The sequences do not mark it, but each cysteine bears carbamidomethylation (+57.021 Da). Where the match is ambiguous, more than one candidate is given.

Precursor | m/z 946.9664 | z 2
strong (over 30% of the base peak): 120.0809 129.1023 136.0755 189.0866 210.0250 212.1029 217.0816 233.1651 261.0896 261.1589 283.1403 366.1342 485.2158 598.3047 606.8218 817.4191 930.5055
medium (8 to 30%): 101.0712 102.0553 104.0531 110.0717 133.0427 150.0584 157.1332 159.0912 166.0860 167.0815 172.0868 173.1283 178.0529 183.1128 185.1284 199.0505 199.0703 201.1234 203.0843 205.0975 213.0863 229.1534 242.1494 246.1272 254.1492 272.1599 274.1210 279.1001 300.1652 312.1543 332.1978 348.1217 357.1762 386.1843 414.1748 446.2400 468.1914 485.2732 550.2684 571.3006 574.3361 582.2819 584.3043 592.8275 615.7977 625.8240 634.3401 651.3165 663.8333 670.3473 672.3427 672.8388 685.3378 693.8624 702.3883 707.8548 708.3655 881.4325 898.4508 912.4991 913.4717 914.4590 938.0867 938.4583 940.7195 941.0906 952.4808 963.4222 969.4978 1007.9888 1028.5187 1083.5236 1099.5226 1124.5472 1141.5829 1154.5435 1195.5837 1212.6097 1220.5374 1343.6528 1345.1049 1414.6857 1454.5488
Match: LFANKQDLPNAMAISEM
Posterior probability: 0.99
Other candidates: none in contention
PTMs: none
Formula: C82H133N21O26S2
Theoretical neutral mass: 1891.9172 Da
Mass error: +0.5 ppm
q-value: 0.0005
Neutral mass: 1891.918 Da
Termini: one end was not made by the enzyme
Order not fixed by the main ion series: L1-F2, P9-N10
Peak assignments: y1 = 150.06, y2 = 279.10, y3 = 366.13, y9 = 963.42, b2 = 261.16, b3 = 332.20, b4 = 446.24, b5 = 574.34, b6 = 702.39, b7 = 817.42, b8 = 930.51, b10 = 1141.58, b10^2 = 571.30, b11^2 = 606.82, b12 = 1343.65, b12^2 = 672.34, b13^2 = 707.85, y2-H2O = 261.09, y3-H2O = 348.12, y16-H2O^2 = 881.43, b8-H2O = 912.50, b8-NH3 = 913.47, b11-NH3^2 = 598.30, b12-NH3^2 = 663.83, a2 = 233.17, p-NH3^2 = 938.46, AIS-H2O internal = 254.15, AIS internal = 272.16, AMA internal = 274.12, PNA internal = 283.14, QDL internal = 357.18, PNAMA internal = 485.22, KQDL internal = 485.27, imm. Q = 101.07, imm. E = 102.06, imm. M = 104.05, imm. F = 120.08, b12^2 13C = 672.84

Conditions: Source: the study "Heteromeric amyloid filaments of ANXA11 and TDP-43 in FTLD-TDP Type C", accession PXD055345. Material from Homo sapiens was analysed. Digestion of the proteins employed chymotrypsin. MS2 spectra: HCD, acquired on Q Exactive Plus.